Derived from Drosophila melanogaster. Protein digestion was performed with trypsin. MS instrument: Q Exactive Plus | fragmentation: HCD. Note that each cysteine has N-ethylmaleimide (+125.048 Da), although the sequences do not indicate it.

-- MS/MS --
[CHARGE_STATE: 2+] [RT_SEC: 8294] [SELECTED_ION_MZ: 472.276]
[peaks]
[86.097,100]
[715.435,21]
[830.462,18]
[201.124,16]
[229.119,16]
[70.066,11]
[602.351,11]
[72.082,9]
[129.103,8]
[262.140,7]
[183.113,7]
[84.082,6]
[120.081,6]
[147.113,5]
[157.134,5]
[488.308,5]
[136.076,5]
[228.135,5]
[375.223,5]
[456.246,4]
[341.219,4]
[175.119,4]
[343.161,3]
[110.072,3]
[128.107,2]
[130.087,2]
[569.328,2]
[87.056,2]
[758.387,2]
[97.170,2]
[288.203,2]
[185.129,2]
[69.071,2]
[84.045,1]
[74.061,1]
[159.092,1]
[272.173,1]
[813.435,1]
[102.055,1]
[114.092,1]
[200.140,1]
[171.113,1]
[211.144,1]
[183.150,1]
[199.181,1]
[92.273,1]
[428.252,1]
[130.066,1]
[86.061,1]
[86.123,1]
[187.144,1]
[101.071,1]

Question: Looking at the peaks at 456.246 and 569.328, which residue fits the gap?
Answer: With a residue mass of 113.084, leucine or isoleucine (L/I) matches the gap of 113.082.

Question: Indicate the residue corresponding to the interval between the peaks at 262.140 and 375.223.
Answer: The residue mass of leucine or isoleucine (L/I) is 113.084, which matches the gap of 113.083.

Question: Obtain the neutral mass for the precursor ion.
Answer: 942.537 Da, which is the difference m/z − 1.00728 multiplied by 2.

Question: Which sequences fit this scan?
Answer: LDINLLDK (0.99)

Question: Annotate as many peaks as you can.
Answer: 84.08 immonium K-NH3, 86.10 immonium L/I, 87.06 immonium N, 129.10 y1-H2O, 130.09 y1-NH3, 147.11 y1, 200.14 internal IN-CO, 201.12 a2, 228.14 internal IN, 229.12 b2, 262.14 y2, 341.22 internal INL, 343.16 internal DIN, 375.22 y3, 428.25 a4, 456.25 b4, 488.31 y4, 569.33 b5, 602.35 y5, 715.44 y6, 813.44 y7-NH3, 830.46 y7

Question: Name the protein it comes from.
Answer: Exportin-1 (emb, Q9TVM2), residues 20 to 27.

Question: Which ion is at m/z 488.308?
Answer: The m/z 488.308 peak is y4, meaning the last 4 residues (LLDK), charge 1+.